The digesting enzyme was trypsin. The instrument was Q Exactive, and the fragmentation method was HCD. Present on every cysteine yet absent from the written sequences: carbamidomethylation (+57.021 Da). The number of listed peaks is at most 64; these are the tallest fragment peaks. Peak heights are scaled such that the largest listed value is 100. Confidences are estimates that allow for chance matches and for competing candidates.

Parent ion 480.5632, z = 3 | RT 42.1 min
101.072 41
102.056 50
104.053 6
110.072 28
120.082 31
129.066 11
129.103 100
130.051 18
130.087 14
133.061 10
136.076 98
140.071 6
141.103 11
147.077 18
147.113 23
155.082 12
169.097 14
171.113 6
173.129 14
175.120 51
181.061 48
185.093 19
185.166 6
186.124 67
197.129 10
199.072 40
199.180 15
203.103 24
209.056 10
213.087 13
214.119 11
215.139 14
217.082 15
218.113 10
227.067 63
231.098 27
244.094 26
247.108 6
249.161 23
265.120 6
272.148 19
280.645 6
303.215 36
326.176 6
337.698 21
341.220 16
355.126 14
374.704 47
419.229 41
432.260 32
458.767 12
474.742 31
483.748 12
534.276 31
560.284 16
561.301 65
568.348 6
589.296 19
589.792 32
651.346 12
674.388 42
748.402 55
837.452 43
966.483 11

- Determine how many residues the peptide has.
  Peptide length = 11 residues.

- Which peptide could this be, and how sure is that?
  EDQTEYLEEKR (0.99)

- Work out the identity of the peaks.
  y1 (175.120); y2 (303.215); y3 (432.260); y4 (561.301); y5 (674.388); y5++ (337.698); y6 (837.452); y6++ (419.229); y7++ (483.748); y8++ (534.276); y4-H2O++ (272.148); y7-H2O++ (474.742); y9-H2O++ (589.296); y9-NH3++ (589.792); b2-H2O (227.067); b3-H2O (355.126); a1 (102.056); a2 (217.082); int. TE-CO (203.103); int. TE-H2O (213.087); int. TE (231.098); int. DQ (244.094); imm Q (101.072); imm Y (136.076)

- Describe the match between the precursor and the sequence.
  From the calculated m/z, 480.5598, an error of +7.1 ppm follows.

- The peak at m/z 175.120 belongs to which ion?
  m/z 175.120: y1, the last residue (R), charge 1+.